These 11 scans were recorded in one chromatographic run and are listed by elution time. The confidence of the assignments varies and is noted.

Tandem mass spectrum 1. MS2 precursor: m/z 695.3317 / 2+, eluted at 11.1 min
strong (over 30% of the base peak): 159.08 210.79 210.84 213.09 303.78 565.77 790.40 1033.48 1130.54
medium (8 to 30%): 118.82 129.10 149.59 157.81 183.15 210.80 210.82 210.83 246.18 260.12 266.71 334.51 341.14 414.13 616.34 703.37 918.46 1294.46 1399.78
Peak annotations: 246.18 is y2; 616.34 is y6; 703.37 is y7; 790.40 is y8; 159.08 is b2; 129.10 is y1-18
Top candidate: TGMPDPSSGQNAVK with an M+1 precursor (confidence 85%)
Elemental formula: C56H93N17O22S | Theoretical neutral mass: 1387.6402 Da | Bond coverage: 5 of 13

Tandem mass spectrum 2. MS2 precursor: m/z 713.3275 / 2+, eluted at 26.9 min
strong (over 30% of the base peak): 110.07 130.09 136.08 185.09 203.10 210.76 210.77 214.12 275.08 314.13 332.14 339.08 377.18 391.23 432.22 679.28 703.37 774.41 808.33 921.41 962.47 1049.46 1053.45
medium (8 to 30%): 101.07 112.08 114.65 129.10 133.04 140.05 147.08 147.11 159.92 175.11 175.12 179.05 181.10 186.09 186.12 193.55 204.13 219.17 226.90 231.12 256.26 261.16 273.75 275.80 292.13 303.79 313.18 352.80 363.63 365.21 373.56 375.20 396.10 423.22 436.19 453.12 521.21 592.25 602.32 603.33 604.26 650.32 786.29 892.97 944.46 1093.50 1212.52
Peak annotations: 147.11 is y1; 261.16 is y2; 375.20 is y3; 432.22 is y4; 602.32 is y6; 703.37 is y7; 774.41 is y8; 962.47 is y10; 1093.50 is y11; 203.10 is b2; 332.14 is b3; 129.10 is y1-18; 130.09 is y1-17; 944.46 is y10-18; 185.09 is b2-18; 314.13 is b3-18; 175.11 is a2; 603.33 is y6 isotope
Top candidate: TTEMGMATAVGNNK with an M+1 precursor (confidence 99%)
Elemental formula: C56H97N17O22S2 | Theoretical neutral mass: 1423.6435 Da | Bond coverage: 10 of 13

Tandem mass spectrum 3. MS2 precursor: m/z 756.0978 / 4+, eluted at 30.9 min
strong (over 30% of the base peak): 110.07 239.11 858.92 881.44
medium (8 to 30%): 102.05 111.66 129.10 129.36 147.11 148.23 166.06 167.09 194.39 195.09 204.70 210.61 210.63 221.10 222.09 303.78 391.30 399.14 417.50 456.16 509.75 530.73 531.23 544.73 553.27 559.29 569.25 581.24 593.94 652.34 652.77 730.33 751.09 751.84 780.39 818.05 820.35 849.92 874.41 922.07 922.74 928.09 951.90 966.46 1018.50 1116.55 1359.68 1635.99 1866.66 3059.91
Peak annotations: 553.27 is y5; 652.34 is y6; 780.39 is y7; 881.44 is y8; 1018.50 is y9; 509.75 is y9^2+; 559.29 is y10^2+; 1359.68 is y12; 858.92 is y15^2+; 966.46 is y17^2+; 874.41 is y23^3+; 730.33 is y25^4+; 239.11 is b2; 399.14 is b3; 456.16 is b4; 569.25 is b5; 820.35 is b7; 544.73 is b9^2+; 951.90 is b16^2+; 849.92 is y15-18^2+; 221.10 is b2-18; 751.09 is prec-18^4+; 102.05 is imm(E); 110.07 is imm(H)
Top candidate: THC[Carbamidomethyl]GIHNMHTNPEMLEVHTQVYGTGR with an M+2 precursor (confidence 98%)
Elemental formula: C126H195N41O40S3 | Theoretical neutral mass: 3018.3647 Da | Bond coverage: 15 of 25

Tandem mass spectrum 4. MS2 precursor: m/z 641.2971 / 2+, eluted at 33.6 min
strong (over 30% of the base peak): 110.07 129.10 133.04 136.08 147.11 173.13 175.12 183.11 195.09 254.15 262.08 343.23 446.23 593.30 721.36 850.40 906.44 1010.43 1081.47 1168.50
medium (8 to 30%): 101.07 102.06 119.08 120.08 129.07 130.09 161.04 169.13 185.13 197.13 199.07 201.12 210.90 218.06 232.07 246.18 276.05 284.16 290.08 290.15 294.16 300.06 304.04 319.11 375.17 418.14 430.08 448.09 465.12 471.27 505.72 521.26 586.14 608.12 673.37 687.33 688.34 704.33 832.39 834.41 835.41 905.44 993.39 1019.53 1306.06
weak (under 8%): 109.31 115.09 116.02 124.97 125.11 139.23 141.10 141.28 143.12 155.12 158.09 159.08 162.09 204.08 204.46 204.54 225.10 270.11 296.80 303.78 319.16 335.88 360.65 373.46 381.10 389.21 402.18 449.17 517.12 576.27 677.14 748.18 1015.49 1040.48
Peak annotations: 175.12 is y1; 290.15 is y2; 389.21 is y3; 446.23 is y4; 593.30 is y5; 721.36 is y6; 850.40 is y7; 1010.43 is y8; 505.72 is y8^2+; 1081.47 is y9; 1168.50 is y10; 201.12 is b2; 158.09 is y1-17; 576.27 is y5-17; 704.33 is y6-17; 832.39 is y7-18; 183.11 is b2-18; 254.15 is b3-18; 173.13 is a2; 319.11 is int. SAC[Carbamidomethyl]; 418.14 is int. C[Carbamidomethyl]EQ; 101.07 is imm(Q); 102.06 is imm(E); 120.08 is imm(F); 133.04 is imm(C(cam))
Top candidate: LSAC[Carbamidomethyl]EQFGVDR (confidence 99%)
Elemental formula: C53H84N16O19S | Theoretical neutral mass: 1280.5819 Da | Bond coverage: 10 of 10

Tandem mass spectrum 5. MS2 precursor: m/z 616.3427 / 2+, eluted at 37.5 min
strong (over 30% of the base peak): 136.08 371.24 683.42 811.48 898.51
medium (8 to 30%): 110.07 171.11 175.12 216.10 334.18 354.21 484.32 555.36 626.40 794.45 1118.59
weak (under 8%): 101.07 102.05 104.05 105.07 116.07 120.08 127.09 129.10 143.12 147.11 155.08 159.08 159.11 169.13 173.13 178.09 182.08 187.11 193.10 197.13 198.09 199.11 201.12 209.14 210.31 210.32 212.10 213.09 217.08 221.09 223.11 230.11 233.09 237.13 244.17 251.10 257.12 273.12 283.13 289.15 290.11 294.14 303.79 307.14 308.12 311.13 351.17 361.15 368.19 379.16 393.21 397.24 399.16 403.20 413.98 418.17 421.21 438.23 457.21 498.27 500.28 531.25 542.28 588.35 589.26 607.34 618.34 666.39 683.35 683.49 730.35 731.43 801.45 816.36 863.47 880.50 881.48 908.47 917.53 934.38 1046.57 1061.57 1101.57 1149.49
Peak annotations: 175.12 is y1; 371.24 is y3; 484.32 is y4; 555.36 is y5; 626.40 is y6; 683.42 is y7; 811.48 is y8; 898.51 is y9; 1061.57 is y10; 1118.59 is y11; 171.11 is b2; 334.18 is b3; 421.21 is b4; 354.21 is y3-17; 666.39 is y7-17; 794.45 is y8-17; 880.50 is y9-18; 881.48 is y9-17; 1101.57 is y11-17; 403.20 is b4-18; 531.25 is b5-18; 589.26 is b6-17; 730.35 is b8-18; 143.12 is a2; 393.21 is a4; 607.34 is prec-18^2+; 169.13 is int. PV-28; 193.10 is int. GY-28; 197.13 is int. PV; 198.09 is int. SQ-18; 216.10 is int. SQ; 221.09 is int. GY; 223.11 is int. YS-28; 233.09 is int. YS-18; 251.10 is int. YS; 257.12 is int. QGA; 273.12 is int. SQG; 290.11 is int. GYS-18; 308.12 is int. GYS; 361.15 is int. YSQ-18; 379.16 is int. YSQ; 101.07 is imm(Q); 136.08 is imm(Y)
Top candidate: LGYSQGAALPVR (confidence 99%)
Elemental formula: C55H90N16O16 | Theoretical neutral mass: 1230.6721 Da | Bond coverage: 10 of 11

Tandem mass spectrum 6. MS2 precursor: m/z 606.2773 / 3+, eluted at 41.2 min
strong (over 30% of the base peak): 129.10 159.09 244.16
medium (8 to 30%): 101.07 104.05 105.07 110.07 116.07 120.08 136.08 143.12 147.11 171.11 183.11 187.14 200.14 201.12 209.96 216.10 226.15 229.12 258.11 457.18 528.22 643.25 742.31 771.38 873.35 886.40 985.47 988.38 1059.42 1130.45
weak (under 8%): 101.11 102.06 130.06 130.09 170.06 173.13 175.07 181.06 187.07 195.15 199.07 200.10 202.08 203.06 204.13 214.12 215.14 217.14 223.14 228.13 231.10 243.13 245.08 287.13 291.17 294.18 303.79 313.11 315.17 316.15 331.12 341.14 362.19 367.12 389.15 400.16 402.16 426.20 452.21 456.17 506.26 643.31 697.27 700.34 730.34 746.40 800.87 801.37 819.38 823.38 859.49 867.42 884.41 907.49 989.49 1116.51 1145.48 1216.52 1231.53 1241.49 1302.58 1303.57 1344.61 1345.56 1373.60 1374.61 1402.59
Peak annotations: 147.11 is y1; 244.16 is y2; 506.26 is y4; 643.31 is y5; 700.34 is y6; 771.38 is y7; 886.40 is y8; 985.47 is y9; 1116.51 is y10; 1231.53 is y11; 1302.58 is y12; 1373.60 is y13; 229.12 is b2; 316.15 is b3; 129.10 is y1-18; 130.09 is y1-17; 226.15 is y2-18; 426.20 is b4-18; 201.12 is a2; 258.11 is int. AAD; 287.13 is int. SQA; 313.11 is int. DSQ-18; 331.12 is int. DSQ; 389.15 is int. AADM; 400.16 is int. HFD; 402.16 is int. DSQA; 457.18 is int. GHFD; 101.07 is imm(Q); 101.11 is imm(K); 104.05 is imm(M); 110.07 is imm(H); 120.08 is imm(F); 1374.61 is y13 isotope
Top candidate: LDSQAADMVDAGHFDPK (confidence 99%)
Elemental formula: C77H117N21O28S | Theoretical neutral mass: 1815.8098 Da | Bond coverage: 14 of 16

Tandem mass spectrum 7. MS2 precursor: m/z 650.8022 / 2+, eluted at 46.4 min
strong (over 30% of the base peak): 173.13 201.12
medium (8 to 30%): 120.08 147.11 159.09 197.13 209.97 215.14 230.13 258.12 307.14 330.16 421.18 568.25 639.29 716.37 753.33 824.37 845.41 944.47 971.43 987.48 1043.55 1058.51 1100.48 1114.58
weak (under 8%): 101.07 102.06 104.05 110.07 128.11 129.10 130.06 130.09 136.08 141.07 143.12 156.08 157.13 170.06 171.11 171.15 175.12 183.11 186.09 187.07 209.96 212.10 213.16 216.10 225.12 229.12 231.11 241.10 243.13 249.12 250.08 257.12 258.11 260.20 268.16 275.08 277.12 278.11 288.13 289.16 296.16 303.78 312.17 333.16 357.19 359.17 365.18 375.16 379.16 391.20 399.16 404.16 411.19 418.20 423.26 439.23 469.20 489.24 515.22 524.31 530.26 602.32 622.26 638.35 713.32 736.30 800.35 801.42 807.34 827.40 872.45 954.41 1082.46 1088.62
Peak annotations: 147.11 is y1; 307.14 is y2; 421.18 is y3; 568.25 is y4; 639.29 is y5; 753.33 is y6; 824.37 is y7; 971.43 is y8; 1100.48 is y9; 201.12 is b2; 330.16 is b3; 129.10 is y1-18; 130.09 is y1-17; 404.16 is y3-17; 622.26 is y5-17; 736.30 is y6-17; 807.34 is y7-17; 954.41 is y8-17; 1082.46 is y9-18; 183.11 is b2-18; 530.26 is b5-18; 173.13 is a2; 186.09 is int. AN; 215.14 is int. IE-28; 225.12 is int. IE-18; 243.13 is int. IE; 249.12 is int. EF-28; 257.12 is int. ANA; 275.08 is int. NC[Carbamidomethyl]; 277.12 is int. EF; 333.16 is int. FAN; 102.06 is imm(E); 120.08 is imm(F)
Top candidate: SIEFANAFNC[Carbamidomethyl]K (confidence 99%)
Elemental formula: C57H85N15O18S | Theoretical neutral mass: 1299.5918 Da | Bond coverage: 9 of 10

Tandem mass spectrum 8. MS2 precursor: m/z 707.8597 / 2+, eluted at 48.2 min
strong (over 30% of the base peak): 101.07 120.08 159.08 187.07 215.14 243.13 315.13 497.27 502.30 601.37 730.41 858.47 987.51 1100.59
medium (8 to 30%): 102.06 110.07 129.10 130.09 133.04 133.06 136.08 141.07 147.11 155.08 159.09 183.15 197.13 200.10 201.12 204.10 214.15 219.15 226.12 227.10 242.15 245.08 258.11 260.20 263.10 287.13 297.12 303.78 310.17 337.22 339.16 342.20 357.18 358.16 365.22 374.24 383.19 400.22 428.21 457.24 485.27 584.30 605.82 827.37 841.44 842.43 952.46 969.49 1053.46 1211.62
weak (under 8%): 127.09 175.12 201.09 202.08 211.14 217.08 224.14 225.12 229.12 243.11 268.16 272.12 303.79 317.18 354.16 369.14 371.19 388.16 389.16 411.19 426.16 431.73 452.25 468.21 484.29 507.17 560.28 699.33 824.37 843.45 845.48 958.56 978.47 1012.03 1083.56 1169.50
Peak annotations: 147.11 is y1; 260.20 is y2; 374.24 is y3; 502.30 is y4; 601.37 is y5; 730.41 is y6; 858.47 is y7; 987.51 is y8; 1100.59 is y9; 187.07 is b2; 315.13 is b3; 428.21 is b4; 129.10 is y1-18; 130.09 is y1-17; 484.29 is y4-18; 485.27 is y4-17; 841.44 is y7-17; 969.49 is y8-18; 1083.56 is y9-17; 1211.62 is y10-17; 605.82 is y10-18^2+; 297.12 is b3-18; 411.19 is b4-17; 159.08 is a2; 287.13 is a3; 400.22 is a4; 200.10 is int. AQ; 201.12 is int. EV-28; 214.15 is int. QL-28; 215.14 is int. LE-28; 225.12 is int. LE-18; 229.12 is int. EV; 242.15 is int. QL; 243.11 is int. QN; 243.13 is int. LE; 258.11 is int. EQ; 339.16 is int. QEV-18; 357.18 is int. QEV; 371.19 is int. QLE; 101.07 is imm(Q); 102.06 is imm(E)
Top candidate: N[Deamidated]AQLEQEVQNLK (confidence 98%)
Elemental formula: C59H99N17O23 | Theoretical neutral mass: 1413.7100 Da | Bond coverage: 10 of 11

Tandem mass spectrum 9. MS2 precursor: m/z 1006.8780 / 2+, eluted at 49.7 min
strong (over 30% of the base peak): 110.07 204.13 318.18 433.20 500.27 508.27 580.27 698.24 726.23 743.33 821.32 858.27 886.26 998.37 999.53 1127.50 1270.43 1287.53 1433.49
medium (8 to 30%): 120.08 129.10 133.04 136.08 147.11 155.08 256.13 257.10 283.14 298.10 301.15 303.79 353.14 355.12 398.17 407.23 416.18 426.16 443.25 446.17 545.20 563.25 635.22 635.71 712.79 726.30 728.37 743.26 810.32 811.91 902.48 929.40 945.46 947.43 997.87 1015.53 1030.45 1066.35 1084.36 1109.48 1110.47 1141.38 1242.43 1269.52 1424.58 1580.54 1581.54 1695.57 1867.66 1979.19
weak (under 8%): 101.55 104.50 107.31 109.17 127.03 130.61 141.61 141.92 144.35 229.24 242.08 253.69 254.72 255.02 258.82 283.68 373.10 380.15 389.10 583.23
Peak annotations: -
Top candidate: unknown

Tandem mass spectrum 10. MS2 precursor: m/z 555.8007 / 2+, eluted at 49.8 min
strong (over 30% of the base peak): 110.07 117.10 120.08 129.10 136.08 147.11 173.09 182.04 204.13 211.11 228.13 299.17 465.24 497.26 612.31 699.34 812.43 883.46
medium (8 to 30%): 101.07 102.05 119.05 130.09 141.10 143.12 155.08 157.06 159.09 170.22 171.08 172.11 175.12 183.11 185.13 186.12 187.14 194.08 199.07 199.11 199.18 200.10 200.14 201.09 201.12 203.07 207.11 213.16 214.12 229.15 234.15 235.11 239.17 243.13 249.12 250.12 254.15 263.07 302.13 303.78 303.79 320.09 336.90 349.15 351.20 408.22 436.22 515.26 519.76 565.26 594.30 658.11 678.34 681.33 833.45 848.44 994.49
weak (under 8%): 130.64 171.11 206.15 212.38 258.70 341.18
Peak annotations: 147.11 is y1; 204.13 is y2; 351.20 is y3; 408.22 is y4; 465.24 is y5; 612.31 is y6; 699.34 is y7; 812.43 is y8; 883.46 is y9; 228.13 is b2; 299.17 is b3; 129.10 is y1-18; 130.09 is y1-17; 186.12 is y2-18; 681.33 is y7-18; 994.49 is y10-17; 497.26 is y10-18^2+; 211.11 is b2-17; 200.14 is a2; 172.11 is int. QA-28; 183.11 is int. LS-18; 185.13 is int. AL; 200.10 is int. QA; 201.12 is int. LS; 207.11 is int. SF-28; 235.11 is int. SF; 349.15 is int. SFGG; 101.07 is imm(Q); 120.08 is imm(F)
Top candidate: VQALSFGGFGK (confidence 99%)
Elemental formula: C52H79N13O14 | Theoretical neutral mass: 1109.5869 Da | Bond coverage: 9 of 10

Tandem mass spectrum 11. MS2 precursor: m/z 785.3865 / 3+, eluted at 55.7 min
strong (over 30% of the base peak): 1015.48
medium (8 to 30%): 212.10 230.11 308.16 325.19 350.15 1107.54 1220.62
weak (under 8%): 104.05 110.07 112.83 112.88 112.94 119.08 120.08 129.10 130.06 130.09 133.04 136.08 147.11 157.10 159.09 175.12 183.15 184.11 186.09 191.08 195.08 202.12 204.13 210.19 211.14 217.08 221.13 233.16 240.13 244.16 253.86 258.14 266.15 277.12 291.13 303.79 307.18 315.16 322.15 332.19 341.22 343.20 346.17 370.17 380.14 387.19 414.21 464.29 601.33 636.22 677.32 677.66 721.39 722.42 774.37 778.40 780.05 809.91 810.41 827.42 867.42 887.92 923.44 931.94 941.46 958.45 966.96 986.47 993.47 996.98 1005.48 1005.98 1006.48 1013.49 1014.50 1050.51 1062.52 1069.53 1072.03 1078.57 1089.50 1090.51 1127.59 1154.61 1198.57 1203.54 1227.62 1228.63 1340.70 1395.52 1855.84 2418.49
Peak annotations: 175.12 is y1; 387.19 is y3; 601.33 is y5; 827.42 is y7; 414.21 is y7^2+; 958.45 is y8; 1089.50 is y9; 887.92 is y15^2+; 923.44 is y16^2+; 966.96 is y17^2+; 1015.48 is y18^2+; 677.32 is y18^3+; 1072.03 is y19^2+; 212.10 is b2; 325.19 is b3; 1090.51 is b20^2+; 370.17 is y3-17; 1006.48 is y18-18^2+; 195.08 is b2-17; 307.18 is b3-18; 308.16 is b3-17; 184.11 is a2; 183.15 is int. PL-28; 211.14 is int. PL; 230.11 is int. AGT; 343.20 is int. AGTL; 104.05 is imm(M); 677.66 is y18^3+ isotope
Top candidate: NPLPSAGTLRQ[Deamidated]EMMPETLPDR (confidence 90%)
Elemental formula: C99H164N28O34S2 | Theoretical neutral mass: 2353.1406 Da | Bond coverage: 11 of 20

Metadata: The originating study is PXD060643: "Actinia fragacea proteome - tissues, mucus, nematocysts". Sample origin: Actinia fragacea. Sample conditions: extract: SDT buffer protein extract, trypsin digest. Proteins were proteolysed with trypsin. Setup: Q Exactive HF, HCD.